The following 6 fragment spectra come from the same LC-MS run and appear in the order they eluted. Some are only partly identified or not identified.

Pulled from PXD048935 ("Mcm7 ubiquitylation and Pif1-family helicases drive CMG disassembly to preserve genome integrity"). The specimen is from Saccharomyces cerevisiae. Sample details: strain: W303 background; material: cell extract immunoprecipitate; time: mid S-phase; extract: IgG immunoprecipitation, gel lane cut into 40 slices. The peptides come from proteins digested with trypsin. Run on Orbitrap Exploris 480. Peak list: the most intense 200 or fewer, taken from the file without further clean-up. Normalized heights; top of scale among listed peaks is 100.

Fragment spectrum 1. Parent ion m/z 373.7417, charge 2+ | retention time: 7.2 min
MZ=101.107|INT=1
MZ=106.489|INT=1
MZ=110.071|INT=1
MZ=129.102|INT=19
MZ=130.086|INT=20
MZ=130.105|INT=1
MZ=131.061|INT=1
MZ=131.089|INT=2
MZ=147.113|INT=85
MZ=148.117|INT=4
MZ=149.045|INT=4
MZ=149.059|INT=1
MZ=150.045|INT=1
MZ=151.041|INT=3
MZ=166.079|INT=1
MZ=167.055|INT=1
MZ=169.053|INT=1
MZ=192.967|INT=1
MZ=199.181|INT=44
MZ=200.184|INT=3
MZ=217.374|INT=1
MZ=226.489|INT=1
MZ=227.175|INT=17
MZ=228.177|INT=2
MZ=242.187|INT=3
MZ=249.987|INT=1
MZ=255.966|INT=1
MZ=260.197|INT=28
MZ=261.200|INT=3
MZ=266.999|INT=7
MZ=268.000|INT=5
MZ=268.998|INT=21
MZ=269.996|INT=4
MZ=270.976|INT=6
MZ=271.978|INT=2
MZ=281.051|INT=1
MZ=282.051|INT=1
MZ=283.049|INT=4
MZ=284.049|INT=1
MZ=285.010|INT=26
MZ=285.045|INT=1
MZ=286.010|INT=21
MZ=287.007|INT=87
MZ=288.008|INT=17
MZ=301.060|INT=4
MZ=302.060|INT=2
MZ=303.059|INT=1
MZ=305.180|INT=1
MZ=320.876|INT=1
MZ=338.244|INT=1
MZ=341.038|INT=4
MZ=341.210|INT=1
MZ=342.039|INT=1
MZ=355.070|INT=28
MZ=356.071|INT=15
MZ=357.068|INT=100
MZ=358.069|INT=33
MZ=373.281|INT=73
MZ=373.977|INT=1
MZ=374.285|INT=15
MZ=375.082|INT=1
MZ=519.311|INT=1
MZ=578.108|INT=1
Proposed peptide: not identified

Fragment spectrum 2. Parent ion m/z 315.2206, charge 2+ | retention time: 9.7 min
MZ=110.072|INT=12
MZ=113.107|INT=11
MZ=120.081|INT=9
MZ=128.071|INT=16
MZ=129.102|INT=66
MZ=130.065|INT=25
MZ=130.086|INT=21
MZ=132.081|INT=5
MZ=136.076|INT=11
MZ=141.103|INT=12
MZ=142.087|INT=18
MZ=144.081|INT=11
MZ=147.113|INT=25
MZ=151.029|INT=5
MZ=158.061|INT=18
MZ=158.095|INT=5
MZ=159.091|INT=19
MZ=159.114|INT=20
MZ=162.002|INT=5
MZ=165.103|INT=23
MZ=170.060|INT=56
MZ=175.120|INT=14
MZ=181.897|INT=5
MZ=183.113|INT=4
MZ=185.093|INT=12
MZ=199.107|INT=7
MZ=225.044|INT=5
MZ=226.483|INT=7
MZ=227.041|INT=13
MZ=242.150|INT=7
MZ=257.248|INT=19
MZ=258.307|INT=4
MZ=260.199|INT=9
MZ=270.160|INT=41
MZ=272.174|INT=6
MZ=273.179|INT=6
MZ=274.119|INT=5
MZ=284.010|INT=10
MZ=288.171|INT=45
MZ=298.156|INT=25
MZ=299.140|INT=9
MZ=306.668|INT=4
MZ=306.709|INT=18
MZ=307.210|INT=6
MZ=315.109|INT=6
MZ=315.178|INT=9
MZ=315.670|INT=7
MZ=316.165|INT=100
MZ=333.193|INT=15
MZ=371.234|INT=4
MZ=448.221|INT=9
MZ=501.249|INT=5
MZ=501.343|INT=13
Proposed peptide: no confident match

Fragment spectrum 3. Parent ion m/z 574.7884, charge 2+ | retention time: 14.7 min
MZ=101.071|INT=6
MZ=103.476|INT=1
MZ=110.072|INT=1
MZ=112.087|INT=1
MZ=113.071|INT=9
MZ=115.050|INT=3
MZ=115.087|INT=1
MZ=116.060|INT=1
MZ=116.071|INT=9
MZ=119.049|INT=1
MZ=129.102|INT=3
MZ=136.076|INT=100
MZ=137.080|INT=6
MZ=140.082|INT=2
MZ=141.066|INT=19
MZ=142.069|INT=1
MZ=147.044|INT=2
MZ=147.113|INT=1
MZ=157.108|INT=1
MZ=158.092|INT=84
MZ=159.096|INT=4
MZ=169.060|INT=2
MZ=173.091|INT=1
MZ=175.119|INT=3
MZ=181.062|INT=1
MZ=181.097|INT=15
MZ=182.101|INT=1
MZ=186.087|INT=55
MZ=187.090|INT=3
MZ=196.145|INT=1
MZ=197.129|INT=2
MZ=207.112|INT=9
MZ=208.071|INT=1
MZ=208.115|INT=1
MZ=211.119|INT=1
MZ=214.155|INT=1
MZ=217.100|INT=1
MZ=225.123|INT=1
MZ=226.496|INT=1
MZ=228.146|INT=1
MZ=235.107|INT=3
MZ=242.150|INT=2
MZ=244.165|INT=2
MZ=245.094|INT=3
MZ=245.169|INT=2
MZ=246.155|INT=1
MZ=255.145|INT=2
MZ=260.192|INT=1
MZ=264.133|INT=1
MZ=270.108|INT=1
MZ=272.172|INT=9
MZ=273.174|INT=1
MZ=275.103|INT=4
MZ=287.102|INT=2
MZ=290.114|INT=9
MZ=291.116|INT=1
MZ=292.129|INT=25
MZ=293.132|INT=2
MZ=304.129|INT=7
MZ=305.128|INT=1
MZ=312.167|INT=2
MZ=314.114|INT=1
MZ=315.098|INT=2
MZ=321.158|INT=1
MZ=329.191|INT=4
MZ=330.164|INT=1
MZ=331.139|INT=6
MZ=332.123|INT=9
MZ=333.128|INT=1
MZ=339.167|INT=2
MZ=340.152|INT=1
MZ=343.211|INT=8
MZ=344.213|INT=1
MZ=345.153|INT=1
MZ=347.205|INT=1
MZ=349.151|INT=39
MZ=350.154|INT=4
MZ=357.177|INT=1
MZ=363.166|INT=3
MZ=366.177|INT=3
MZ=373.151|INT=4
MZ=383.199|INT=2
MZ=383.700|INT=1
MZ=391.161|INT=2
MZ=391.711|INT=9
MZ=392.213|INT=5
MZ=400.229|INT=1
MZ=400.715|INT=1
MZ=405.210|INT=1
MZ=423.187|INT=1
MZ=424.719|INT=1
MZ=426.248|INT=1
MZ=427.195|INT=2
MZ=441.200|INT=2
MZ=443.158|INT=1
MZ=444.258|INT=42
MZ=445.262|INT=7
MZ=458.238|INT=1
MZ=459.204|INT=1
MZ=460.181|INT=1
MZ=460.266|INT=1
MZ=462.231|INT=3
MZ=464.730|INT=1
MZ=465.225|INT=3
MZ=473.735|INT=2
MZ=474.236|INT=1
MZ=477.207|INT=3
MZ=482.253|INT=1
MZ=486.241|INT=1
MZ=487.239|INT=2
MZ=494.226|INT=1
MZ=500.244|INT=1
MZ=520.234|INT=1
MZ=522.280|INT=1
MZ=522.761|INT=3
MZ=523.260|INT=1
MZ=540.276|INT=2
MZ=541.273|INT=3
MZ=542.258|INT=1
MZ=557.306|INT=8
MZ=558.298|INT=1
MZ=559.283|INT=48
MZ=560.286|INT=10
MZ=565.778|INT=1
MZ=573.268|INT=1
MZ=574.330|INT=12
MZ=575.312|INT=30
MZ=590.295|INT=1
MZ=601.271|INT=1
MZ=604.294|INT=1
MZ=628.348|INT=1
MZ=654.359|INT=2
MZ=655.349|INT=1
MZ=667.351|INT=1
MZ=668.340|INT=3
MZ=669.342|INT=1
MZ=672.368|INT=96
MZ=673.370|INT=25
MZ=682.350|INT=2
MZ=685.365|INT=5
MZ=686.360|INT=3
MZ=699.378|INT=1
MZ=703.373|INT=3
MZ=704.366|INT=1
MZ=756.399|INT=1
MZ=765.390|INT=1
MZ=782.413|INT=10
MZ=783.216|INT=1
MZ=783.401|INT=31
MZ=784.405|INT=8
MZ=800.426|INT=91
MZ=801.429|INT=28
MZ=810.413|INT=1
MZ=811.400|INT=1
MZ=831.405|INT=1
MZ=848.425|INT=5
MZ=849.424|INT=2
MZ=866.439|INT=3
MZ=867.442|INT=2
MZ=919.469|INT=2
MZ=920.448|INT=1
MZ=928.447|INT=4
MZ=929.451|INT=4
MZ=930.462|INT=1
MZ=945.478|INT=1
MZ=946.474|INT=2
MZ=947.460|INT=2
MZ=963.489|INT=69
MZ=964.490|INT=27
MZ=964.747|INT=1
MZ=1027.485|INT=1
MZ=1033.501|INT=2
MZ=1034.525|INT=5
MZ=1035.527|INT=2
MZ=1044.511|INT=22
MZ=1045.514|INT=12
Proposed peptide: none found

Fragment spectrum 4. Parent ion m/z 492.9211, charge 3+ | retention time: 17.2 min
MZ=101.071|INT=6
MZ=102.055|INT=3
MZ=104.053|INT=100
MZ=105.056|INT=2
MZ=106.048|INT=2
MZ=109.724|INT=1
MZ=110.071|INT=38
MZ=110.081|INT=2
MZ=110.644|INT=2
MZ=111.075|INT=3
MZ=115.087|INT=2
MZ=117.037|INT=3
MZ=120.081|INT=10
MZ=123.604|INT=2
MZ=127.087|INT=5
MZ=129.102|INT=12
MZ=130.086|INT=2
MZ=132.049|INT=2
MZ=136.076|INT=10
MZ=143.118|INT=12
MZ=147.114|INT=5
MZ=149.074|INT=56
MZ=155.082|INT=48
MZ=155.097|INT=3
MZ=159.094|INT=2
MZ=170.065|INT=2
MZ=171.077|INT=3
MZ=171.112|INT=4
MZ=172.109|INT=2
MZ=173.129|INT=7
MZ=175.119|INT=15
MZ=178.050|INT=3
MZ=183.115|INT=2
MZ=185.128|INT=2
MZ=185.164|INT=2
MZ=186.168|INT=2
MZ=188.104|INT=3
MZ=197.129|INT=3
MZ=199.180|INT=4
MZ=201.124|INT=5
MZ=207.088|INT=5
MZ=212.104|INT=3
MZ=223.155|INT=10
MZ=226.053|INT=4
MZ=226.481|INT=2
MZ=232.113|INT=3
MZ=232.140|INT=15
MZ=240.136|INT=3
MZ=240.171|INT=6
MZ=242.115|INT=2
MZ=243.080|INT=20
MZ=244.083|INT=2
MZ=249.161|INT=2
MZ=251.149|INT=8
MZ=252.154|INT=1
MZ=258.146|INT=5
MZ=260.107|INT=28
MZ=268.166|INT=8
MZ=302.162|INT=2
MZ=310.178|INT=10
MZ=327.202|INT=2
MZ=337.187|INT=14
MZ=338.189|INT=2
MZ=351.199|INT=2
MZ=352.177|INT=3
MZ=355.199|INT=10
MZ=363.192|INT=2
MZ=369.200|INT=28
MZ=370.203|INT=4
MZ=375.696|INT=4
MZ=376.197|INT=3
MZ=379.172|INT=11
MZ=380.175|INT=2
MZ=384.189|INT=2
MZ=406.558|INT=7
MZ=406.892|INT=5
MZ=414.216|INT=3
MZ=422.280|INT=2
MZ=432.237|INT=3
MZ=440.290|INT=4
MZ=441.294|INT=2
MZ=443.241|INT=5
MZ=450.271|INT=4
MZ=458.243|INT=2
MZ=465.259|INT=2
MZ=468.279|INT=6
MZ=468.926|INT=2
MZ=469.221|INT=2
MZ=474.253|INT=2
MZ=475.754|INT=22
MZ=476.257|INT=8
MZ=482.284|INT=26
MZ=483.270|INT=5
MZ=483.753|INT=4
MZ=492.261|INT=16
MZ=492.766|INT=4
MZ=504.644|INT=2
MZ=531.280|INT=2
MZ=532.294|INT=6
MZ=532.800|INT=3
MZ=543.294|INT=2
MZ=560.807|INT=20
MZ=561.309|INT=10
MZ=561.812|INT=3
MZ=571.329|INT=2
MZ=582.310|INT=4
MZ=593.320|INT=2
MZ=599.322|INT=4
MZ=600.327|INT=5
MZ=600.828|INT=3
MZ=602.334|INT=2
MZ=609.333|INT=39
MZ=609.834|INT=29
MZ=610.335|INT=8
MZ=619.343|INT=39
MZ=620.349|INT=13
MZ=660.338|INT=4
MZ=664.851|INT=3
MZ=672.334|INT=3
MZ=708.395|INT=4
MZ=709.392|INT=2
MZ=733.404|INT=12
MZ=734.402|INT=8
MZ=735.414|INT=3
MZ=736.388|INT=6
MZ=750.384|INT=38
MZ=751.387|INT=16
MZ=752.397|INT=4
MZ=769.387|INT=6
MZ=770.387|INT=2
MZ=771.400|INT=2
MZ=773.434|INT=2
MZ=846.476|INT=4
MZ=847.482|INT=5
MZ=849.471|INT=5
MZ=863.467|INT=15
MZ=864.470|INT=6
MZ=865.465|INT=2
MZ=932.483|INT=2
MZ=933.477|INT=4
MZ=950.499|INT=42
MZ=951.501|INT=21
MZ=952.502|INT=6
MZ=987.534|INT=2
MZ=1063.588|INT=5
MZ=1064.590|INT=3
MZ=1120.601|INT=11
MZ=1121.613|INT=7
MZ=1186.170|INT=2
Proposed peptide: MQPGISLMHLHGR
Confidence: very strong
Peak identities: y1 (175.12) | y2 (232.14) | y3 (369.20) | y4 (482.28) | y5 (619.34) | y5(2+) (310.18) | y6 (750.38) | y6(2+) (375.70) | y7 (863.47) | y7(2+) (432.24) | y8 (950.50) | y8(2+) (475.75) | y9 (1063.59) | y9(2+) (532.29) | y10 (1120.60) | y10(2+) (560.81) | y11(2+) (609.33) | y11(3+) (406.56) | b2 (260.11) | y3-NH3 (352.18) | y4-NH3 (465.26) | y8-H2O (932.48) | y8-NH3 (933.48) | y11-H2O(2+) (600.33) | y12-NH3(2+) (664.85) | b2-NH3 (243.08) | a2 (232.11) | int(PG-CO) (127.09) | int(GI-CO) (143.12) | int(PG) (155.08) | int(GI) (171.11) | int(IS-CO) (173.13) | int(IS-H2O) (183.12) | int(IS) (201.12) | int(HL-CO) (223.16) | int(GIS-H2O) (240.14) | int(HL) (251.15) | int(GIS) (258.15) | int(PGI) (268.17) | int(PGIS) (355.20) | int(PGISL) (468.28) | int(SLMH) (469.22) | int(PGISLM) (599.32) | Q immonium (101.07) | M immonium (104.05) | H immonium (110.07) | M immonium+i (105.06) | H immonium+i (111.08) | b2-NH3+i (244.08) | int(HL)+i (252.15) | y3+i (370.20) | y6(2+)+i (376.20) | y11(3+)+i (406.89) | y8(2+)+i (476.26) | y9(2+)+i (532.80) | y10(2+)+i (561.31) | y10(2+)+2i (561.81) | y11-H2O(2+)+i (600.83) | y11(2+)+i (609.83) | y11(2+)+2i (610.34) | y5+i (620.35) | y6+i (751.39) | y6+2i (752.40) | y7+i (864.47) | y8+i (951.50) | y8+2i (952.50) | y9+i (1064.59) | y10+i (1121.61)

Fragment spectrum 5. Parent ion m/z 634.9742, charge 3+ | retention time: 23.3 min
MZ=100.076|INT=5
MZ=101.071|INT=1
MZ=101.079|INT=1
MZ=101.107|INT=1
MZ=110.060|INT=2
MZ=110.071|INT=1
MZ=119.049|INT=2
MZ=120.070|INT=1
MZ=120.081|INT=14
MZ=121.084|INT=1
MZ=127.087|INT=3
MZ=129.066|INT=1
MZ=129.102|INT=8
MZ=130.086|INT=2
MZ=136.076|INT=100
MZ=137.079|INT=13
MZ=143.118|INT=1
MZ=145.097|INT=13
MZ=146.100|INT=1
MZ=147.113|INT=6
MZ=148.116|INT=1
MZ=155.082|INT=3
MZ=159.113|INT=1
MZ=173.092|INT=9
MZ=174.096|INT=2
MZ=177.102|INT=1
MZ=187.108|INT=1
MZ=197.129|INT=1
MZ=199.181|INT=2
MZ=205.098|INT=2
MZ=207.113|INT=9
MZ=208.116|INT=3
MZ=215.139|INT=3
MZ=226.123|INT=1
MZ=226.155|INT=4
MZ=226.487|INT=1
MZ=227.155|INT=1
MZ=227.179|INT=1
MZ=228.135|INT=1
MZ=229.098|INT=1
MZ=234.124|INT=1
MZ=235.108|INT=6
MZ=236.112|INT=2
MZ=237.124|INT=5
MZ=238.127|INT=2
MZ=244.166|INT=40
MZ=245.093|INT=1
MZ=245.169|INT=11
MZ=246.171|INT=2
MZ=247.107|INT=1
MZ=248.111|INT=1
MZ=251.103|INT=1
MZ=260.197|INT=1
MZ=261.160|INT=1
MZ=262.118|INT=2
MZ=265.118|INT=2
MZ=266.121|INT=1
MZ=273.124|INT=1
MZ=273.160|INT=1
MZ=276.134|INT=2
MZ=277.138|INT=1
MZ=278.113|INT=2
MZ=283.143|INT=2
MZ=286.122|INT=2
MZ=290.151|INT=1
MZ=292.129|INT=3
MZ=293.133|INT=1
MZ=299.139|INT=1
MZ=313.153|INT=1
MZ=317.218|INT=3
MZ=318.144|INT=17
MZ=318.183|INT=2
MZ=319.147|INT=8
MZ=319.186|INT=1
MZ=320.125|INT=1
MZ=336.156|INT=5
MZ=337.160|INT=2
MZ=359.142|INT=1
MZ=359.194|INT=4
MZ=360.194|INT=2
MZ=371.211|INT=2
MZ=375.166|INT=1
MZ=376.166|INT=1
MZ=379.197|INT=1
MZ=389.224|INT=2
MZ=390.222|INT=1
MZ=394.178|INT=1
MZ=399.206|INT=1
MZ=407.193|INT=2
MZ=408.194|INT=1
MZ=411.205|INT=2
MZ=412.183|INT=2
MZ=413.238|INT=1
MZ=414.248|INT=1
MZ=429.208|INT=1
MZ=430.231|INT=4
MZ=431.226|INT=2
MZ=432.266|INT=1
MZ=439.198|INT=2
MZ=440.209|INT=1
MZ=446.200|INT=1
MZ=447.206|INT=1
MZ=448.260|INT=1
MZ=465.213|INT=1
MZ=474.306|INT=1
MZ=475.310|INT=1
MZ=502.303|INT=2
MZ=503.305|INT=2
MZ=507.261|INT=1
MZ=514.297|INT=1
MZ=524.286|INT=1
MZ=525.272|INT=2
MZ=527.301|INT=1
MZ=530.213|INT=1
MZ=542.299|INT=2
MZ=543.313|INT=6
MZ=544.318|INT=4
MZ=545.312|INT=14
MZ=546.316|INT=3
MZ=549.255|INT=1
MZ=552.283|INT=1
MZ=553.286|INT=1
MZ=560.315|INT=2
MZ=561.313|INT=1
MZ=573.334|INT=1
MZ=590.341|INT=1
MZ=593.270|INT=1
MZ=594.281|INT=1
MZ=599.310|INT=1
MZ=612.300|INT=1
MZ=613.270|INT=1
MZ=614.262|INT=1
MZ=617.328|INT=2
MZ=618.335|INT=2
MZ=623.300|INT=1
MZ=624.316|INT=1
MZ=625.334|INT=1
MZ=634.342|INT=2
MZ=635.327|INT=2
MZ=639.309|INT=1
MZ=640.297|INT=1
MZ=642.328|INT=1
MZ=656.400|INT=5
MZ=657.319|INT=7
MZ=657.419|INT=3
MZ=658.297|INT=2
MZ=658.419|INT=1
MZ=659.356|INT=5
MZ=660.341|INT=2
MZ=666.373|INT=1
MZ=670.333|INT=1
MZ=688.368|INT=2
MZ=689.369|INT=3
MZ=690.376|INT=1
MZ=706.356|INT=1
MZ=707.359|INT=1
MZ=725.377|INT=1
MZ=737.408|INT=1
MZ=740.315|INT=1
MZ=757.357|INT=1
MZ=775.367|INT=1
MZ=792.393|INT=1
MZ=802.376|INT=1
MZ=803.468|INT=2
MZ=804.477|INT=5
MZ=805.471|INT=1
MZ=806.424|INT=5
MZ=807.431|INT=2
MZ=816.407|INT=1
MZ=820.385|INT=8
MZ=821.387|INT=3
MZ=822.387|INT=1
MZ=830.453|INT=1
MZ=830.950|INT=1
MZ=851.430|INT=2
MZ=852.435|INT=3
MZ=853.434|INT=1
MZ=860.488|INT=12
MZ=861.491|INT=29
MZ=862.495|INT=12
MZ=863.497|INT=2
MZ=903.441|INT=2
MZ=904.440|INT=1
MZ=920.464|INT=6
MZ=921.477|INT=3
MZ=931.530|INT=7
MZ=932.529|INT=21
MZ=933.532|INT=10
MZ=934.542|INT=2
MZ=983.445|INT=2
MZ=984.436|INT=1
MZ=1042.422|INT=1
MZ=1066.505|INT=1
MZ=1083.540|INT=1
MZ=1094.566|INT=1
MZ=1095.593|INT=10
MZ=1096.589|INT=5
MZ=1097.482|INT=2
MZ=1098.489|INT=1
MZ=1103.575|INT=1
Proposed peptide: KDANLDYYNFNPMGIK
Confidence: very strong
Peak identities: y1 (147.11) | y2 (260.20) | y3 (317.22) | y3(2+) (159.11) | y4 (448.26) | y5 (545.31) | y5(2+) (273.16) | y6 (659.36) | y7 (806.42) | y8 (920.46) | y9 (1083.54) | b4 (429.21) | b5 (542.30) | b6 (657.32) | b7 (820.39) | b8 (983.45) | b9 (1097.48) | b9(2+) (549.26) | y1-H2O (129.10) | y1-NH3 (130.09) | y6-NH3 (642.33) | y8-NH3 (903.44) | y9-NH3 (1066.51) | b4-NH3 (412.18) | b5-H2O (524.29) | b5-NH3 (525.27) | b6-H2O (639.31) | b6-NH3 (640.30) | b7-H2O (802.38) | a1 (101.11) | a5 (514.30) | a7 (792.39) | int(PMG) (286.12) | int(PMGI) (399.21) | F immonium (120.08) | Y immonium (136.08) | F immonium+i (121.08) | Y immonium+i (137.08) | y1+i (148.12) | y5+i (546.32) | y7+i (807.43) | b7+i (821.39) | b7+2i (822.39) | y8-NH3+i (904.44) | b9+i (1098.49)

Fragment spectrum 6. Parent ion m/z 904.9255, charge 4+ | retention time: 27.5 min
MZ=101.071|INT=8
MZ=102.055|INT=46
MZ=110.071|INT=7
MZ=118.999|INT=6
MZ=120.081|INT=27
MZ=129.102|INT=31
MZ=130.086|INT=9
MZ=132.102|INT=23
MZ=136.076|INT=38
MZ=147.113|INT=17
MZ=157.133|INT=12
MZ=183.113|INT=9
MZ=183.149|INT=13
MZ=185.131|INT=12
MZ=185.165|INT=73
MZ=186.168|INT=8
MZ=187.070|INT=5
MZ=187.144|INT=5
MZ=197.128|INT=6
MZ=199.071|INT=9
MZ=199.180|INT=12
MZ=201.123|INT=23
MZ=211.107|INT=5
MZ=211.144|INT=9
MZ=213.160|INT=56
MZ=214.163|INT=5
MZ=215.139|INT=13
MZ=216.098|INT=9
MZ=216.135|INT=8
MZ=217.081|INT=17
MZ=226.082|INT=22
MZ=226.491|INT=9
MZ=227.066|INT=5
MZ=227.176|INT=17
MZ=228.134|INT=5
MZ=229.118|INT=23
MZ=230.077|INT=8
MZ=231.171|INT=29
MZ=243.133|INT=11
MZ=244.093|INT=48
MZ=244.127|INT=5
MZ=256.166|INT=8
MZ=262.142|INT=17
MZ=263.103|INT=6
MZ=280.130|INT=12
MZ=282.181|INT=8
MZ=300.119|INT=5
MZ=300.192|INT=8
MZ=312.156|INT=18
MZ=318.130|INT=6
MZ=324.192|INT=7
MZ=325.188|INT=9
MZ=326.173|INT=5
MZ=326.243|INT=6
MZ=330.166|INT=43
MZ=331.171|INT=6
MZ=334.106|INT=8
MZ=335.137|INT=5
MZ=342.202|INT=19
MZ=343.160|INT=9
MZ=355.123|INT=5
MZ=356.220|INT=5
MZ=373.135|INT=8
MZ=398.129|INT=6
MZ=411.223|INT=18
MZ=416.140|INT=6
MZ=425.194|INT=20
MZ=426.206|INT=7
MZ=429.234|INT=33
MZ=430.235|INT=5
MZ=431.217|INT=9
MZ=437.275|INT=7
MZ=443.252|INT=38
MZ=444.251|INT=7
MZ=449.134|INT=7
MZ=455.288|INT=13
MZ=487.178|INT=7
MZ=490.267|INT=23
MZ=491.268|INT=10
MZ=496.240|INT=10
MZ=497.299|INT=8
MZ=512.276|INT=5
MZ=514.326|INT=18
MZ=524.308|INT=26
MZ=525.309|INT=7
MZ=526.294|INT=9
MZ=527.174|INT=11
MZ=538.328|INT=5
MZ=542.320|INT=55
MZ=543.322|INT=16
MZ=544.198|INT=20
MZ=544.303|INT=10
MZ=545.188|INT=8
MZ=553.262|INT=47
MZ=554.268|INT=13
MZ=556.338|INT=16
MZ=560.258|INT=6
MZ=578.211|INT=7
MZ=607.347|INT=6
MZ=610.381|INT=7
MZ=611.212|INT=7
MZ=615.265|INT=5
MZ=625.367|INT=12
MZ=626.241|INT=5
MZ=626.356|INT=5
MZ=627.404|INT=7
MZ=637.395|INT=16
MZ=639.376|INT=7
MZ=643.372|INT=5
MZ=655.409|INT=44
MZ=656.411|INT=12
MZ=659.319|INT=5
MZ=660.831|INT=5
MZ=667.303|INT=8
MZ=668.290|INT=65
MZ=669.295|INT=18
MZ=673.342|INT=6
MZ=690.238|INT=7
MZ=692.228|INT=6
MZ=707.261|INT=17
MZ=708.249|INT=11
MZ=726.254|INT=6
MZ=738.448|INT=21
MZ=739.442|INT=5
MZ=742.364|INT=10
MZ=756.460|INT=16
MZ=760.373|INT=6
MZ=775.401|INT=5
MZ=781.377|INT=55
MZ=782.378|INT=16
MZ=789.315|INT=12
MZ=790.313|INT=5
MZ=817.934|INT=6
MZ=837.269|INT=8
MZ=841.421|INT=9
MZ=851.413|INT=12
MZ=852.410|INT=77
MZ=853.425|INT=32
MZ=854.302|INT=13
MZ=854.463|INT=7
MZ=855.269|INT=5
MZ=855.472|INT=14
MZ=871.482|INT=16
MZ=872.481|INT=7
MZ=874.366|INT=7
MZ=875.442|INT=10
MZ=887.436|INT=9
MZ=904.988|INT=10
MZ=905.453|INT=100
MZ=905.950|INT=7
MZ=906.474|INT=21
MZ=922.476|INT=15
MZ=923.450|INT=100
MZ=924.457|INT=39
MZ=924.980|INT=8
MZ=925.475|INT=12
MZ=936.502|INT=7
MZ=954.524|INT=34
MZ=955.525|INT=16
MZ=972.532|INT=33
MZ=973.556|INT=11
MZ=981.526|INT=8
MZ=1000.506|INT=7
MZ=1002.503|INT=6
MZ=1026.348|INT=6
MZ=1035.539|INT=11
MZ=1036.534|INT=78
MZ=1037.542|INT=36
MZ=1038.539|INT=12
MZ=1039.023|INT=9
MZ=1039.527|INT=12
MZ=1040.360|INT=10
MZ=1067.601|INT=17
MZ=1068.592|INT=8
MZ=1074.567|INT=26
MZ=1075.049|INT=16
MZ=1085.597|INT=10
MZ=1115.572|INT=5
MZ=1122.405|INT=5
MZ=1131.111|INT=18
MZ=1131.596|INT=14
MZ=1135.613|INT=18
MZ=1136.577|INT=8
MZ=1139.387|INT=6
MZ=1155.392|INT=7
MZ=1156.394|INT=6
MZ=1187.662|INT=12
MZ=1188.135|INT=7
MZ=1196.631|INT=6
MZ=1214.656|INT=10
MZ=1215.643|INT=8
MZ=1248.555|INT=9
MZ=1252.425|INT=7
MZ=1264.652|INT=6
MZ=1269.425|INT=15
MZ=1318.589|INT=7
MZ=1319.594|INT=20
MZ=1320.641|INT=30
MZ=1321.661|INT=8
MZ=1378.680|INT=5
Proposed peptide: VLSELLTDTLENDGEM(ox)YGNENEVLAALNGAYDK
Confidence: very strong
Peak identities: y1 (147.11) | y2 (262.14) | y4 (496.24) | y5 (553.26) | y6 (667.30) | y8 (851.41) | y9 (922.48) | y10 (1035.54) | b2 (213.16) | b3 (300.19) | b4 (429.23) | b5 (542.32) | b6 (655.41) | b7 (756.46) | b8 (871.48) | b9 (972.53) | b10 (1085.60) | b11 (1214.66) | y1-H2O (129.10) | y1-NH3 (130.09) | y2-H2O (244.13) | b3-H2O (282.18) | b4-H2O (411.22) | b5-H2O (524.31) | b6-H2O (637.40) | b7-H2O (738.45) | b9-H2O (954.52) | b10-H2O (1067.60) | b11-H2O (1196.63) | a2 (185.17) | a5 (514.33) | a6 (627.40) | int(LAA) (256.17) | int(TDT-H2O) (300.12) | int(LSE-H2O) (312.16) | int(TDT) (318.13) | int(EVL-H2O) (324.19) | int(LSE) (330.17) | int(GEM(ox)) (334.11) | int(YGN) (335.14) | int(EVL) (342.20) | int(NEV) (343.16) | int(ENE-H2O) (355.12) | int(ELL) (356.22) | int(ENE) (373.14) | int(ENDG) (416.14) | int(LTDT) (431.22) | int(LSEL) (443.25) | int(DGEM(ox)) (449.13) | int(NENE) (487.18) | E immonium (102.06) | Y immonium (136.08) | a2+i (186.17) | b2+i (214.16) | int(LSE)+i (331.17) | b4+i (430.24) | b5-H2O+i (525.31) | b5+i (543.32) | y5+i (554.27) | b6+i (656.41) | b8+i (872.48) | b9-H2O+i (955.53)